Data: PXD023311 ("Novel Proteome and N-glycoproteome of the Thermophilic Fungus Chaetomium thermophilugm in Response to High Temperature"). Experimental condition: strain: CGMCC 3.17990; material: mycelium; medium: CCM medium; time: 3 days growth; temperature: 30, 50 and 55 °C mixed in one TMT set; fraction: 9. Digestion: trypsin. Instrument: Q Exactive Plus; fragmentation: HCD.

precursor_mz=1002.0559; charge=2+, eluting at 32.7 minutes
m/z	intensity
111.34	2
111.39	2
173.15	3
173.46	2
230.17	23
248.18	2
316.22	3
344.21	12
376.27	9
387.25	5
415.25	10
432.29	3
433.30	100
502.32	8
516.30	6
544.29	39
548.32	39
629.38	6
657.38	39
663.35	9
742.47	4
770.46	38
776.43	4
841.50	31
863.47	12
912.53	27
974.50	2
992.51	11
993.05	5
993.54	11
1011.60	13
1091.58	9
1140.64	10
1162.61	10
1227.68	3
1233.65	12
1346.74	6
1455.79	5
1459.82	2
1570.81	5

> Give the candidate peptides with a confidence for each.
#1 [TMT6plex]-NAELLAAVESLDN[Deamidated]GK[TMT6plex] [0.99]

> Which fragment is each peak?
230.17: whole tag | 316.22: a1 | 344.21: b1 | 376.27: y1 | 387.25: a2 | 415.25: b2 | 433.30: y2 | 516.30: a3 | 544.29: b3 | 548.32: y3 | 629.38: a4 | 657.38: b4 | 663.35: y4 | 742.47: a5 | 770.46: b5 | 776.43: y5 | 841.50: b6 | 863.47: y6 | 912.53: b7 | 974.50: y7-H2O | 992.51: y7 | 993.05: p-H2O²⁺ | 993.54: p-NH3²⁺ | 1011.60: b8 | 1091.58: y8 | 1140.64: b9 | 1162.61: y9 | 1227.68: b10 | 1233.65: y10 | 1346.74: y11 | 1455.79: b12 | 1459.82: y12 | 1570.81: b13

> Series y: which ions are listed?
y1, y2, y3, y4, y5, y6, y7, y8, y9, y10, y11 and y12.

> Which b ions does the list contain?
b1, b2, b3, b4, b5, b6, b7, b8, b9, b10, b12 and b13.